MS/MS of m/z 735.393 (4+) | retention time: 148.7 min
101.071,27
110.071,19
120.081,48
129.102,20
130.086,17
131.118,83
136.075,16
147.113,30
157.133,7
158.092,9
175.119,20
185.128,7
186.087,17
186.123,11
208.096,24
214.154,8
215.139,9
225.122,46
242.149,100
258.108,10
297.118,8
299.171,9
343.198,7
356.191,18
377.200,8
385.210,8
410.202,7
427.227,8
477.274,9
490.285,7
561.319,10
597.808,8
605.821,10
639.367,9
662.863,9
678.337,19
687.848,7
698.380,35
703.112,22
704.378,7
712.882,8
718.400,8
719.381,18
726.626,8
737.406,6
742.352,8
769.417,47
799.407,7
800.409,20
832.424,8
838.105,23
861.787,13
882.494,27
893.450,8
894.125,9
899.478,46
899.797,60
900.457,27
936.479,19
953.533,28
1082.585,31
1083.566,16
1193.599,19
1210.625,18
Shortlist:
1. LQNALNEQRVEFATLQEALAHALTEK as its M+1 isotope: very likely, 90%
Formula: C128H209N37O42; Calculated mass: 2936.5356 Da; Measured neutral mass: 2937.543 Da (M+1 peak)
Fragment annotation: immonium Q at 101.071, immonium H at 110.071, immonium F at 120.081, y1-H2O at 129.102, y1-NH3 at 130.086, y1 at 147.113, internal AL-CO at 157.133, internal NA-CO at 158.092, internal AL at 185.128, internal NA at 186.087, a2 at 214.154, internal TL at 215.139, b2-NH3 at 225.122, b2 at 242.149, internal EQ at 258.108, internal NAL at 299.171, internal TLQ at 343.198, b3 at 356.191, y3 at 377.200, y7(2+) at 385.210, b4-NH3 at 410.202, b4 at 427.227, y9(2+) at 477.274, y4 at 490.285, y5 at 561.319, y11(2+) at 605.821, y6 at 698.380, y13-NH3(2+) at 704.378, y13(2+) at 712.882, y7 at 769.417, b14-NH3(2+) at 799.407, y8 at 882.494, b8-H2O at 893.450, y24(3+) at 899.478, y9 at 953.533, y10 at 1082.585, y11-NH3 at 1193.599, y11 at 1210.625

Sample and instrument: The sample under study is from Homo sapiens. Recorded for this sample: strain: primary erythroid progenitor (CFU-E) cells; material: whole cell lysate; clinical group: healthy donor; treatment: unstimulated, growth factor deprived; method: label-free LC-MS/MS, Q Exactive. Digest: trypsin. Fragmentation type: HCD.